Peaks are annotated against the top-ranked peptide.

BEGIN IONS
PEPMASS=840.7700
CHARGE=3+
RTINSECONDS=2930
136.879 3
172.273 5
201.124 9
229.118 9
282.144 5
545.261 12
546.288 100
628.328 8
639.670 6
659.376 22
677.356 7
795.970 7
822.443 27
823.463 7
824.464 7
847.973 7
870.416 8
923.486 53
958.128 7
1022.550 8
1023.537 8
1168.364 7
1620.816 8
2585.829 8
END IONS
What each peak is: 546.29 -> y5 | 659.38 -> y6 | 822.44 -> y7 | 923.49 -> y8 | 1022.55 -> y9 | 229.12 -> b2 | 545.26 -> b5 | 870.42 -> b8 | 201.12 -> a2
Candidate: DLTQSPEVSPTTIQVTYLPSSQK with an M+1 precursor
Match confidence: highly likely
Alternative assignments: -
Modified residues: none
Explained intensity: 72%
Bonds covered: 8 of 22
Protein: Protein C1orf43 (C1orf43, Q9BWL3)
Neutral mass: 2519.288 Da (M+1 peak)
Order not shown by the fragments: D1-L2, T3-S5, P6-V8, S9-Q14, P19-K23

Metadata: Taxon: Homo sapiens. Cleaved with trypsin. Peptide fragmentation: HCD.